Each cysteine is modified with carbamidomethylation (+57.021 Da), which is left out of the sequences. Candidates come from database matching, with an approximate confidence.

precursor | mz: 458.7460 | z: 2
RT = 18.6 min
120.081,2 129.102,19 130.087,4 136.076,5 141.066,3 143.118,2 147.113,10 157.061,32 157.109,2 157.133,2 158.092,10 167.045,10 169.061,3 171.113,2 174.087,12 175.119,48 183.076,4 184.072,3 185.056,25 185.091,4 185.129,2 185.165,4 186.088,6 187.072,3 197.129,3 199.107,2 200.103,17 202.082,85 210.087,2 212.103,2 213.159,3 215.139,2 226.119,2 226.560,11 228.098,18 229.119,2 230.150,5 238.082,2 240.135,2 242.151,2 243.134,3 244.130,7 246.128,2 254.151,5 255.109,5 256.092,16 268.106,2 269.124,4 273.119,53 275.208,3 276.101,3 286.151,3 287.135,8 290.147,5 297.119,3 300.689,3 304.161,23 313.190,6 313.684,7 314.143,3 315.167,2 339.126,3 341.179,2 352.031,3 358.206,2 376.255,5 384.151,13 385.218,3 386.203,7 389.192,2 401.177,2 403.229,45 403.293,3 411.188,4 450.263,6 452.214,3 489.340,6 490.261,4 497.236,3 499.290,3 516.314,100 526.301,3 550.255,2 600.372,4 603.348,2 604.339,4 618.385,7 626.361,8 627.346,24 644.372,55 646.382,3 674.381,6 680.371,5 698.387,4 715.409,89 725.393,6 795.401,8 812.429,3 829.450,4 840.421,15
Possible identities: {"SNAQLVER": "high, 99%"}
Modified residues: none
Elemental formula: C37H65N13O14
Precursor mass error: +0.1 ppm
Matched intensity: 69%
Backbone bonds with an ion: 7 of 7
Source protein: 3-keto-5-aminohexanoate cleavage protein (CBS1_00040, A0ABX5QU47)
Neutral mass: 915.477 Da
Matched peaks:
157.109 → y1-H2O
158.092 → y1-NH3
174.087 → a2
175.119 → y1
184.072 → b2-H2O
185.056 → b2-NH3
185.165 → internal-LV-CO
186.088 → internal-NA
200.103 → internal-AQ
202.082 → b2
213.159 → internal-LV
229.119 → internal-VE
242.151 → internal-QL
255.109 → b3-H2O
256.092 → b3-NH3
273.119 → b3
286.151 → y2-H2O
287.135 → y2-NH3
304.161 → y2
313.684 → y5-H2O^2+
314.143 → internal-NAQ
358.206 → y6^2+
384.151 → b4-NH3
385.218 → y3-H2O
386.203 → y3-NH3
401.177 → b4
403.229 → y3
497.236 → b5-NH3
499.290 → y4-NH3
516.314 → y4
626.361 → y5-H2O
627.346 → y5-NH3
644.372 → y5
698.387 → y6-NH3
715.409 → y6
812.429 → y7-NH3
829.450 → y7

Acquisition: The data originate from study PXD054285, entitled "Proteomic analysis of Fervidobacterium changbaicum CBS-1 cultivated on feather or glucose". The biological material was derived from Fervidobacterium changbaicum. Conditions of this sample: strain: CBS-1; genome: CP026721. Digestion: trypsin. Data acquired on Orbitrap Exploris 480.